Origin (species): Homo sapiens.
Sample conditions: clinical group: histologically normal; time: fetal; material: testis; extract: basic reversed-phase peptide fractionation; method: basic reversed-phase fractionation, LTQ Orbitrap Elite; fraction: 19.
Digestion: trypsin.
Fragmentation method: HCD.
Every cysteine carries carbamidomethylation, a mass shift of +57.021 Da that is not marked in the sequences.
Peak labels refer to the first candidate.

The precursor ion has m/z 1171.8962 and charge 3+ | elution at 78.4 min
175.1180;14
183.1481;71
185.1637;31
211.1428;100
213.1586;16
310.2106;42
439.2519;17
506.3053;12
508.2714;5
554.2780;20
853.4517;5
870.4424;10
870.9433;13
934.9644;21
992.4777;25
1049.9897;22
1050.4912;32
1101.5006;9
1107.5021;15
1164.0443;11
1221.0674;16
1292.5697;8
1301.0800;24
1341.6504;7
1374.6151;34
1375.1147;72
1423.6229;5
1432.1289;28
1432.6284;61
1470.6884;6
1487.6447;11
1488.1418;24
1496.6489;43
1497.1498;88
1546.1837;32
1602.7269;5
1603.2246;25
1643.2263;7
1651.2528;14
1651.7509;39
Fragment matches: 211.1428 [internal PL], 1497.1498 [y24^2 13C], 1375.1147 [y22^2 13C], 183.1481 [internal PL-CO], 1432.6284 [y23^2 13C], 1496.6489 [y24^2], 310.2106 [b3], 1651.7509 [y27^2 13C], 1374.6151 [y22^2], 1546.1837 [y25^2], 1050.4912 [y17^2 13C], 185.1637 [a2], 1432.1289 [y23^2], 992.4777 [y16^2], 1488.1418 [y24-NH3^2], 1301.0800 [y21^2], 1049.9897 [y17^2], 934.9644 [y15^2], 554.2780 [internal PLVED], 439.2519 [internal PLVE], 1221.0674 [y20^2], 213.1586 [b2], 1107.5021 [y18^2], 175.1180 [y1], 1651.2528 [y27^2], 870.9433 [y14^2 13C], 506.3053 [y4], 1164.0443 [y19^2], 1487.6447 [y24-H2O^2], 870.4424 [y14^2], 1292.5697 [y21-NH3^2], 1341.6504 [y11], 1470.6884 [y12], 853.4517 [y7], 1602.7269 [y26^2], 1423.6229 [y23-NH3^2]
Leading candidate: LVPLVEDFCNLDDDELRESCLQAFEAFLR
Conf.: secure
Protein match: Cullin-associated NEDD8-dissociated protein 2 (CAND2, O75155)
Residues: 259-287
Protein's organism: Homo sapiens
Order taken from the database: L1-V2, L16-R17, S19-Q22, A23-E25, A26-L28